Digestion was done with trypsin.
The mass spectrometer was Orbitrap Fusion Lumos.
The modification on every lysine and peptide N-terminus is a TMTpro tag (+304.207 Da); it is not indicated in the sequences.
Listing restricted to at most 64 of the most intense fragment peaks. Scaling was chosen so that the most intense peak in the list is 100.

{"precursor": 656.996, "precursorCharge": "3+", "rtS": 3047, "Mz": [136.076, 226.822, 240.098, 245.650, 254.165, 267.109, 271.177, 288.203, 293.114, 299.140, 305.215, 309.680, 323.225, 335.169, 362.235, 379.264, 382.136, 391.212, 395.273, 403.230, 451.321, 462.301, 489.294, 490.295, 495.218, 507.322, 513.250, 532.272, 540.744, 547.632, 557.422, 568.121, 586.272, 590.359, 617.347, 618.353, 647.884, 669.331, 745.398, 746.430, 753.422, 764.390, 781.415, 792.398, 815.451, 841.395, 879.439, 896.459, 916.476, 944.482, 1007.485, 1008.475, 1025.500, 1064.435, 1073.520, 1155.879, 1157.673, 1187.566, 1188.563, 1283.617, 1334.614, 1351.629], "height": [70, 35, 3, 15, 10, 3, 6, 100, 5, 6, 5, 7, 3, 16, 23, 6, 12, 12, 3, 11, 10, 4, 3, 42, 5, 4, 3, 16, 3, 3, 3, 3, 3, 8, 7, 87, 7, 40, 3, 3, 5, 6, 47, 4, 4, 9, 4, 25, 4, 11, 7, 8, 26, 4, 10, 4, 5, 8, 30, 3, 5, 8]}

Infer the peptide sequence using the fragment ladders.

The precursor appears at m/z 656.996 with charge 3+; its neutral mass is 1967.966 Da.

y ladder, read from the C-terminal end, beginning with water plus a proton (19.018):
y2 288.203: +269.185 = a gap (could be L/I + R, in either order)
y3 403.230: +115.027 = D
y4 532.272: +129.042 = E
y5 669.331: +137.059 = H
y7 896.459: +227.128 = a gap (could be A + R, or L/I + N, or Q + V, in either order)
y8 1025.500: +129.041 = E
y9 1188.563: +163.063 = Y
y10 1351.629: +163.066 = Y
From the final y ion to the full peptide (MH+): 617.34 = a gap of unknown composition

The b series is read from the N-terminus and starts from a proton (1.007):
b1 362.235: +361.228 = G with the terminal +304.21
b2 490.295: +128.060 = Q
b3 618.353: +128.058 = Q
b4 781.415: +163.062 = Y
b5 944.482: +163.067 = Y
b6 1073.520: +129.038 = E
b7 1187.566: +114.046 = N

The complement of y 669.331 lies 113.08 from b 1187.566: L/I

Partial sequence: GQQYYENLHED[269.185]. Any L could be I.

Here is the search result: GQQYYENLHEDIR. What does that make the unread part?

IR accounts for the 269.185 gap (calc. 269.185).
Its calculated mass is 1967.966 Da, and the precursor gives 1967.966.

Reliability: 99%
Identified fragments: imm(Y) (136.076), int HE (267.109), y2-NH3 (271.177), y2 (288.203), int YE (293.114), tag ion (305.215), y5²⁺ (335.169), b1 (362.235), int HED (382.136), y3 (403.230), a2 (462.301), b2 (490.295), int LHED (495.218), y8²⁺ (513.250), y4 (532.272), y9-NH3²⁺ (586.272), a3 (590.359), b3 (618.353), y5 (669.331), a4 (753.422), b4-NH3 (764.390), b4 (781.415), b11²⁺ (841.395), y7-NH3 (879.439), y7 (896.459), b5 (944.482), y8-H2O (1007.485), y8-NH3 (1008.475), y8 (1025.500), b6 (1073.520), b7 (1187.566), y9 (1188.563), b8-NH3 (1283.617), y10 (1351.629)